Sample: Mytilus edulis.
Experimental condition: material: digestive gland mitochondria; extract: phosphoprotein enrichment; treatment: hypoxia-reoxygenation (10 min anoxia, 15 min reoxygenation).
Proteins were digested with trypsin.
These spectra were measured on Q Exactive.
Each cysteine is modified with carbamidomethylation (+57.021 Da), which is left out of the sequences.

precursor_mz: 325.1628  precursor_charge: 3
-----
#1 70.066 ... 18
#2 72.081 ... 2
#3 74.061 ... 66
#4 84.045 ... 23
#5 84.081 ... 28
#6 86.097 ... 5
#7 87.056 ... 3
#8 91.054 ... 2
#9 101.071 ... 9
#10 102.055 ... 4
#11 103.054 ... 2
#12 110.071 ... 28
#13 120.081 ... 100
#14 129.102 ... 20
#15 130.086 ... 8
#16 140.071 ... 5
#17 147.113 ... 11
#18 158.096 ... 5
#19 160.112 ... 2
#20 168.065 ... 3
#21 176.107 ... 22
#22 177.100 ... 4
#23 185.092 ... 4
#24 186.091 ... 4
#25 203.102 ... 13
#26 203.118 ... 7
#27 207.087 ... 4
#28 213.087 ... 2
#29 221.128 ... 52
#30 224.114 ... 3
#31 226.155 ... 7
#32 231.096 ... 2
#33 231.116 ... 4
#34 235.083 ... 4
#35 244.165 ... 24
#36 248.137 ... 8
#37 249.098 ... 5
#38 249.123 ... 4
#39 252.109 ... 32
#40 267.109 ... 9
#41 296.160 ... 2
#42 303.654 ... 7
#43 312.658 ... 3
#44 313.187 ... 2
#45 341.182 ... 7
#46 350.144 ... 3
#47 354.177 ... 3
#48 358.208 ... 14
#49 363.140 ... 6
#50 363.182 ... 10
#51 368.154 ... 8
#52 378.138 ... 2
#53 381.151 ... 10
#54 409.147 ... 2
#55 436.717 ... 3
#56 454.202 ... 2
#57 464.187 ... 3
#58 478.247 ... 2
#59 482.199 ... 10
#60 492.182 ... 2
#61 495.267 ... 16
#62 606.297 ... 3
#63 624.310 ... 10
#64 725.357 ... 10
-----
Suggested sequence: TFTEHNPK
ID confidence: confident
Molecular formula: C43H64N12O14 | Calculated mass: 972.4665 Da | Precursor error: +0.1 ppm | Intensity explained: 85% | Cleavages seen: 7 of 7 | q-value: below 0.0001 | Source protein: Amine oxidase (MEDL_63363, A0A8S3VA73) | Residues: 568-575 | Taxon: Mytilus edulis | Observed mass: 972.467 Da | Residues whose order the peaks leave open: none
Matched peaks:
70.07 → immonium P
74.06 → y1 2+
84.05 → immonium E-H2O
84.08 → immonium K-NH3
87.06 → immonium N
102.06 → immonium E
110.07 → immonium H
120.08 → immonium F
129.10 → y1-H2O
130.09 → y1-NH3
147.11 → y1
203.10 → int TE-CO
213.09 → int TE-H2O
221.13 → a2
224.11 → int HN-CO
226.16 → y2-H2O
231.10 → int TE
244.17 → y2
248.14 → y4 2+
249.10 → int EH-H2O
249.12 → b2
252.11 → int HN
267.11 → int EH
303.65 → y5-H2O 2+
312.66 → y5 2+
341.18 → y3-NH3
350.14 → int TEH-H2O
354.18 → y6-H2O 2+
358.21 → y3
363.14 → int EHN-H2O
363.18 → y6 2+
368.15 → int TEH
381.15 → int EHN
436.72 → y7 2+
482.20 → int TEHN
495.27 → y4
606.30 → y5-H2O
624.31 → y5
725.36 → y6